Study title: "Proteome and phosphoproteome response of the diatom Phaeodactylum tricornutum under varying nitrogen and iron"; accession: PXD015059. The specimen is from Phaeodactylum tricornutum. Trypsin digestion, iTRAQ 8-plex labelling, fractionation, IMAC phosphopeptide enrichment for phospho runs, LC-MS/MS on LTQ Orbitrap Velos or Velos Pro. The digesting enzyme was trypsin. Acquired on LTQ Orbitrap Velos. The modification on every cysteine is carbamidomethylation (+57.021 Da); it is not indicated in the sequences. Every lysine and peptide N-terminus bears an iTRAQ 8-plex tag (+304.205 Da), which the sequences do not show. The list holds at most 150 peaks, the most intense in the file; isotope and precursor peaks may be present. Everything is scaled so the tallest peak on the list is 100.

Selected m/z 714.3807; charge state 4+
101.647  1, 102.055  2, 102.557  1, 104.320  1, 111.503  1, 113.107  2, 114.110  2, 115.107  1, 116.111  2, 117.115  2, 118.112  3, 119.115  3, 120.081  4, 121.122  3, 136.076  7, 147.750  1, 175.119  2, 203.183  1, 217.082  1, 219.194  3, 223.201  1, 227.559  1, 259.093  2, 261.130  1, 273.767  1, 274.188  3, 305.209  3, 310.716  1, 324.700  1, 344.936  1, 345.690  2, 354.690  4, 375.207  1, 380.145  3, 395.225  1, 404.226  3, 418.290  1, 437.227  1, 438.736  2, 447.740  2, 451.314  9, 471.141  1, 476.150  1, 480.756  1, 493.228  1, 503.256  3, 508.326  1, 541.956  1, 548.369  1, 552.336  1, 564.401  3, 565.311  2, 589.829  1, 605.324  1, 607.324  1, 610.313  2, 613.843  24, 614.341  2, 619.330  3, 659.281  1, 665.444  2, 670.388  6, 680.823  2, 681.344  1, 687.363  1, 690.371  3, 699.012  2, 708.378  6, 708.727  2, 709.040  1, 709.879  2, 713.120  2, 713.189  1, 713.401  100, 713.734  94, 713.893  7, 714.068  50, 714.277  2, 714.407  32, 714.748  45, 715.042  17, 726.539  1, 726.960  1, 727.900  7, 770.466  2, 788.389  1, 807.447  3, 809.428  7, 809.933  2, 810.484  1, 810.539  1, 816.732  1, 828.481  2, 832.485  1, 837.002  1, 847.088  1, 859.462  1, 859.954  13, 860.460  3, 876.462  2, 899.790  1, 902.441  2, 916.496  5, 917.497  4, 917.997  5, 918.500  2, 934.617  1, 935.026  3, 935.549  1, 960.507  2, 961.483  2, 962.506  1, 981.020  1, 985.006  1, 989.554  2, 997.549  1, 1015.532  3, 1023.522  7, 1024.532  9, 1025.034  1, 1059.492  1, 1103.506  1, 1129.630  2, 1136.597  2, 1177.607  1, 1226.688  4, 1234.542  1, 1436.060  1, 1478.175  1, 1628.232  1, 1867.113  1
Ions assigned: 102.055 [imm. E]; 113.107 [tag reporter]; 114.110 [tag reporter]; 115.107 [tag reporter]; 116.111 [tag reporter]; 117.115 [tag reporter]; 118.112 [tag reporter]; 119.115 [tag reporter]; 121.122 [tag reporter]; 136.076 [imm. Y]; 175.119 [y(1)]; 217.082 [int. SE]; 305.209 [cleaved tag]; 380.145 [int. TYD]; 493.228 [int. ITYD]; 565.311 [y(6)++]; 605.324 [y(7)-NH3++]; 607.324 [b(3)]; 613.843 [y(7)++]; 614.341 [y(7)++ 13C]; 670.388 [y(8)++]; 690.371 [b(4)-H2O]; 708.378 [b(4)]; 709.879 [prec-H2O++++]; 727.900 [y(9)++]; 770.466 [y(3)]; 807.447 [b(5)]; 809.428 [y(10)++]; 809.933 [y(10)++ 13C]; 859.954 [y(11)++]; 860.460 [y(11)++ 13C]; 876.462 [b(6)-H2O]; 916.496 [y(12)++]; 981.020 [y(13)++]; 1015.532 [y(5)-NH3]; 1023.522 [b(7)]; 1024.532 [y(14)++]; 1025.034 [y(14)++ 13C]; 1129.630 [y(6)]; 1136.597 [b(8)]; 1226.688 [y(7)]
Leading candidate: STNTVSEITYDLPPFDKYR
Reliability: very high, 99%
Mods: only the fixed ones
Elemental formula: C115[13C]14H200N30[15N]2O40
Calculated monoisotopic mass: 2853.5010 Da
Precursor mass error: -2.6 ppm
From protein: Uncharacterized protein (PTTT1_LOCUS12605, A0A8J9X0Q2)
Position in protein: 2-20
Taxon: Phaeodactylum tricornutum
Observed mass: 2853.494 Da
Stretches of unproven order: S1-N3, P14-D16, K17-Y18